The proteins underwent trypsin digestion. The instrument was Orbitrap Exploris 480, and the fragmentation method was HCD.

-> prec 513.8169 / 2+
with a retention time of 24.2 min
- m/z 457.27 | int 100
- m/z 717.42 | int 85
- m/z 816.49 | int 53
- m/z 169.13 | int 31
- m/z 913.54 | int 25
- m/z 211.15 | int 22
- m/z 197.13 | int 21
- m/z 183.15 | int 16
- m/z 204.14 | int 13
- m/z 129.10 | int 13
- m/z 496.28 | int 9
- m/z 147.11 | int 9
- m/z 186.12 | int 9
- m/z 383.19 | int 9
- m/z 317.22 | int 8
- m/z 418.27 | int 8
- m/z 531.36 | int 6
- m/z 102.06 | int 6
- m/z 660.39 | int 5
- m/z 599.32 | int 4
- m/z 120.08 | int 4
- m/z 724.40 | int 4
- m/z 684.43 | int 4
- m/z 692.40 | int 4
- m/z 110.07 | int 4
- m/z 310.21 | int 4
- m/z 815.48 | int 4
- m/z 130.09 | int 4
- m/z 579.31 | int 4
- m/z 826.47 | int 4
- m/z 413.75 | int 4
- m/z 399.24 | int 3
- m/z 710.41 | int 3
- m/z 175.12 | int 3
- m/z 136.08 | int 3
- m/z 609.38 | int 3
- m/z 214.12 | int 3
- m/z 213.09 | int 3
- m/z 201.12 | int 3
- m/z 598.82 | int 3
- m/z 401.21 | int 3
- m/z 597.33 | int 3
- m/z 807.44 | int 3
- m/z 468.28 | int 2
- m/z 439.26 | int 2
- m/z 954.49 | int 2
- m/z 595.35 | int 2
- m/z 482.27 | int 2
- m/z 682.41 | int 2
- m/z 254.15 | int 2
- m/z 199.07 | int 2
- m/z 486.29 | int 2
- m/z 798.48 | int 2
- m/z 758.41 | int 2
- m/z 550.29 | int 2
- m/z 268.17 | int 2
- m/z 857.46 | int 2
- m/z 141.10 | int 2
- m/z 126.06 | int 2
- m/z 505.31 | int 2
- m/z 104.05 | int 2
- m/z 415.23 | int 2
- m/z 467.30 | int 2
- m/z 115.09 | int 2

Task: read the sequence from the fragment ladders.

The precursor at m/z 513.8169 with charge 2+ has a neutral mass of 1025.619 Da.

y series from the C-terminal end, starting value H2O + H+ (19.018):
y1 147.11: +128.09 = K
y2 204.14: +57.03 = G
y3 317.22: +113.08 = L/I
y4 418.27: +101.05 = T
y5 531.36: +113.09 = L/I
y6 660.39: +129.03 = E
y7 717.42: +57.03 = G
y8 816.49: +99.07 = V
y9 913.54: +97.05 = P
What remains between the final y ion and the whole peptide (MH+)? 113.09 = L/I

b series from the N-terminal end, starting value H+ (1.007):
b2 211.15: +210.14 = a mass that would fit L/I + P
b3 310.21: +99.06 = V
b? 496.28: +186.07 = a mass that would fit W, or A + D, or E + G
b? 710.41: +214.13 = a mass that would fit L/I + T
Remainder from the last b ion to MH+ minus water: 298.21 = residues left unassigned

matched_peptide = LPVGELTLGK; calculated_mass = 1025.612 Da. Telling L from I takes more than these masses.

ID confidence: secure, 99%
Interpreted peaks:
ion	m/z
immonium E	102.06
y1-H2O+	129.10
y1-NH3+	130.09
y1+	147.11
int(PV-CO)	169.13
a2+	183.15
y2-H2O+	186.12
int(PV)	197.13
y2+	204.14
b2+	211.15
int(PVG)	254.15
b3+	310.21
y3+	317.22
int(PVGE)	383.19
int(GELT)	401.21
y4+	418.27
y9++	457.27
b5+	496.28
y5+	531.36
int(PVGELT)	597.33
y6+	660.39
b7-H2O+	692.40
b7+	710.41
y7+	717.42
y8-H2O+	798.48
y8+	816.49
y9+	913.54